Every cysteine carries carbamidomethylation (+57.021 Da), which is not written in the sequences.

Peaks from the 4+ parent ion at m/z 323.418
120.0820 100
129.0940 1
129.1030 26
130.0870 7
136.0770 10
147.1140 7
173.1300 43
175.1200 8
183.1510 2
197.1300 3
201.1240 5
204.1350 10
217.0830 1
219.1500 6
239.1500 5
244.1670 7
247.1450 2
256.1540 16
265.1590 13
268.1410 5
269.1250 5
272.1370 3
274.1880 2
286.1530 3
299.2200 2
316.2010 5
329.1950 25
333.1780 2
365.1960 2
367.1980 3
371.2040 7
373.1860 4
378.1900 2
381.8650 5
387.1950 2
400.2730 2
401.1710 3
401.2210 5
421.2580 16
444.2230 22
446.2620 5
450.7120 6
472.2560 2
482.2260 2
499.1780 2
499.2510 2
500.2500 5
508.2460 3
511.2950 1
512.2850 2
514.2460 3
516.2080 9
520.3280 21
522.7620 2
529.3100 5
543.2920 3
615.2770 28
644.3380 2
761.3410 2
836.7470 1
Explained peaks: 147.1140: y1, 244.1670: y2, 400.2730: y3, 529.3100: y4, 265.1590: y4++, 644.3380: y5, 387.1950: y6++, 522.7620: y8++, 381.8650: y9+++, 247.1450: b2, 129.1030: y1-H2O, 130.0870: y1-NH3, 511.2950: y4-H2O, 512.2850: y4-NH3, 256.1540: y4-H2O++, 378.1900: y6-H2O++, 514.2460: y8-NH3++, 219.1500: a2, 371.2040: VRD internal, 500.2500: VRDE internal, 516.2080: RDED internal, 120.0820: imm(F)
Interpretation: FVRDEDERPK (prob. 0.99)
Modified residues: none; Elemental formula: C55H87N17O19; Theoretical neutral mass: 1289.6364 Da; Explained intensity: 46%; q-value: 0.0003

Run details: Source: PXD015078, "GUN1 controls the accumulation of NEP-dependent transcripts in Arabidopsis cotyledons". Organism of origin: Arabidopsis thaliana. Sample details: strain: Col-0; genotype: wild type; material: seedlings (cotyledons); treatment: lincomycin; time: 6 days after sowing; extract: soluble protein fraction. Digestion protease: trypsin. The peptides were measured on Q Exactive.